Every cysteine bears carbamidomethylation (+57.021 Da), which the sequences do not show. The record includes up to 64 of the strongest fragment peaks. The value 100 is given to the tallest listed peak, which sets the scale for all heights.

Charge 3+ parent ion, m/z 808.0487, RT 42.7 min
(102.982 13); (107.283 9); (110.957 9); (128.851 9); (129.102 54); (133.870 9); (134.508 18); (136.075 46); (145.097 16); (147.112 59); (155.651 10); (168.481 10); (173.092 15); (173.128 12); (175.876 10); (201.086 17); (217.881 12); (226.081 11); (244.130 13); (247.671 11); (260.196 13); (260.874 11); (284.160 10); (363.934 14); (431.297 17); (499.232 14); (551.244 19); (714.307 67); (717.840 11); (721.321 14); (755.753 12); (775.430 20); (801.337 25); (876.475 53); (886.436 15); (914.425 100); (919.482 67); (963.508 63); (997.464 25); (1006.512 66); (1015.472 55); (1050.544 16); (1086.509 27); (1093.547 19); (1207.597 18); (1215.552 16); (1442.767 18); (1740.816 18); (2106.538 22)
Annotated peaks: 129.10 = y1-H2O, 136.08 = imm Y, 145.10 = int TA-CO, 147.11 = y1, 173.09 = int TA, 201.09 = int AE, 244.13 = b2, 260.20 = y2, 431.30 = y3, 499.23 = b9-H2O 2+, 551.24 = b5, 714.31 = b6, 775.43 = y6, 801.34 = b7, 914.43 = b8, 919.48 = y8, 997.46 = b9-H2O, 1006.51 = y9, 1015.47 = b9, 1086.51 = b10, 1093.55 = y10, 1207.60 = y11, 1215.55 = b11
What it could be:
1. KDSGYYSLTAENSSGSDTQK[+43.0058]IK | 90%
Calculated mass: 2421.1296 Da
Mass error: -2.2 ppm
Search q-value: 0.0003
From protein: Titin (Ttn, A2ASS6)
Location: 20753-20774
Organism: Mus musculus

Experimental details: The sample analysed here came from Mus musculus. Recorded for this sample: genotype: PABPN1 knockdown (shRNA); extract: acetyl-lysine peptide enrichment. The peptides result from digestion with trypsin. Tandem mass spectra were obtained on Q Exactive.